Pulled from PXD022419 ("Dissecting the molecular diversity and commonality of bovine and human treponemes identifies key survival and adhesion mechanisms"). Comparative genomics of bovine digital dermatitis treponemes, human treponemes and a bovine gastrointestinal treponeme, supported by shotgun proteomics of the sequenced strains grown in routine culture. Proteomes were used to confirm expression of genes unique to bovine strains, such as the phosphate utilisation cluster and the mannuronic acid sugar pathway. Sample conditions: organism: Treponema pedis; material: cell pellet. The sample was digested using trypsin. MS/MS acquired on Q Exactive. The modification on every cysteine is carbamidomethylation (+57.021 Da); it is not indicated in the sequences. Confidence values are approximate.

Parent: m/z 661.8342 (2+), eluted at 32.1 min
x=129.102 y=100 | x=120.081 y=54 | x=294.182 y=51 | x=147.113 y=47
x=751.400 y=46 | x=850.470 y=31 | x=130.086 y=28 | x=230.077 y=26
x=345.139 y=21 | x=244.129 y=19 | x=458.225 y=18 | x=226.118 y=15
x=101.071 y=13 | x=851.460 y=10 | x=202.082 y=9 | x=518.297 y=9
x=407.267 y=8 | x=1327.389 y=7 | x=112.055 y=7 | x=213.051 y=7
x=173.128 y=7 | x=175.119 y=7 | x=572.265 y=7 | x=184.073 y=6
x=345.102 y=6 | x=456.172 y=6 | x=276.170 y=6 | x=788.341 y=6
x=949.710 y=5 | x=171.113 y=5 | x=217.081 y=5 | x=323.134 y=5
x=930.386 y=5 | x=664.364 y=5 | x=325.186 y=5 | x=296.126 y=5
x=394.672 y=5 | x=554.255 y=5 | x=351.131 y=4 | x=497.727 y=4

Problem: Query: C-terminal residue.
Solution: K, that is, lysine.

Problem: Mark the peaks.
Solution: 147.113 is y1 | 294.182 is y2 | 407.267 is y3 | 664.364 is y5 | 751.400 is y6 | 850.470 is y7 | 230.077 is b2 | 345.102 is b3 | 572.265 is b5 | 788.341 is b7 | 394.672 is b7^2+ | 129.102 is y1-H2O | 130.086 is y1-NH3 | 276.170 is y2-H2O | 518.297 is y4-NH3 | 213.051 is b2-NH3 | 456.172 is b4-NH3 | 554.255 is b5-H2O | 202.082 is a2 | 217.081 is internal SE | 244.129 is internal DK | 345.139 is internal SEQ | 458.225 is internal DDKV | 101.071 is immonium Q | 120.081 is immonium F

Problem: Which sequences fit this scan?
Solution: NDDKVSEQLFK (firm, 99%)

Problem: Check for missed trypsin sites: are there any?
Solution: missed=1; after K4.

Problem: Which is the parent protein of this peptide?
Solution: Elongation factor G (TPE_1984, S6A120, Treponema pedis), residues 411 to 421.

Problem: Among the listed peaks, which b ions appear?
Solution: b2, b3, b5 and b7.

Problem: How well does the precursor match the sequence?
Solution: Calc. m/z 661.8330, error +1.9 ppm.